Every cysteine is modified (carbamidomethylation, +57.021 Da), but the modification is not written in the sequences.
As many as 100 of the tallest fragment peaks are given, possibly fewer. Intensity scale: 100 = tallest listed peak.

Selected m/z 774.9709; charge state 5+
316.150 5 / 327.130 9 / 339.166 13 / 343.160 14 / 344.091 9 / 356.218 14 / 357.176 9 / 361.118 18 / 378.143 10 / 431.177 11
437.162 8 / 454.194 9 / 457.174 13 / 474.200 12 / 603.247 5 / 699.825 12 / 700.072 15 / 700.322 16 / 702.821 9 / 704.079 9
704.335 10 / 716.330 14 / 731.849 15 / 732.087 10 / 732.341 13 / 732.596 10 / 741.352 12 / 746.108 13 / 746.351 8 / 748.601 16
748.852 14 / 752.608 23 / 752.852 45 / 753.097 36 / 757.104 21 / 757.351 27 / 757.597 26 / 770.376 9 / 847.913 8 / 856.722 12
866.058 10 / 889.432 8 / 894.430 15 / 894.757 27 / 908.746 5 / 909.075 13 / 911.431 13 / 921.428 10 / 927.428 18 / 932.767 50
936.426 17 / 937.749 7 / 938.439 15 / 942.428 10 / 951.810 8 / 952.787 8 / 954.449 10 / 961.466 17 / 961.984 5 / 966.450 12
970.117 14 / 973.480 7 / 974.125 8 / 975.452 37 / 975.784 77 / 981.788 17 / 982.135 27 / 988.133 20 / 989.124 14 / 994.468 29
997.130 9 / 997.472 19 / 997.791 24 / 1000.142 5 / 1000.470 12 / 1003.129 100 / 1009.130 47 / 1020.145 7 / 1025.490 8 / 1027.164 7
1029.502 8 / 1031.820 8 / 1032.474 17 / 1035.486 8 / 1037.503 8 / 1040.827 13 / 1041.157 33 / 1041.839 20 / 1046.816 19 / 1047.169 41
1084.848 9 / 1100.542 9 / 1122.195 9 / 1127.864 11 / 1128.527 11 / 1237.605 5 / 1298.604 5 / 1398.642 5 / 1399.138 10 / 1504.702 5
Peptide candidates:
* SIDDLEEKVAHAKEENLSM[Oxidation]HQM[Oxidation]LDQTLLELNNM	strong, 90%
Calculated mass: 3869.8122 Da
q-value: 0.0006
Measured neutral mass: 3869.818 Da
Order not shown by the fragments: S1-D3, L5-V9, A12-E15, N16-L17, S18-M22, Q25-T26, L28-L30, N31-M33
Fragment assignments:
b24+++	932.767
b26+++	1009.130
y16++	975.452
b23+++ 13C	894.757
b27+++	1046.816
y3-NH3	361.118
b17++	961.466
b23+++	894.430
int LLE	356.218
y6-NH3	716.330
int ENL-H2O	339.166
y4-NH3	474.200
b22+++	856.722
y16-H2O++	966.450
b4	431.177
y3	378.143
b24++ 13C	1399.138
int ENL	357.176
b10	1100.542
b15++	847.913
b9	1029.502
b3	316.150
b24++	1398.642
b26-NH3++	1504.702
y5-NH3	603.247
b11	1237.605

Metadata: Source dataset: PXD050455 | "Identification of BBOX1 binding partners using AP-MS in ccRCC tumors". The material is from Homo sapiens. Experimental condition: material: cell-derived xenograft tumor; extract: HA-agarose immunoprecipitate, tryptic digest. Enzyme used for proteolysis: trypsin. Data were collected with HCD fragmentation on Q Exactive HF.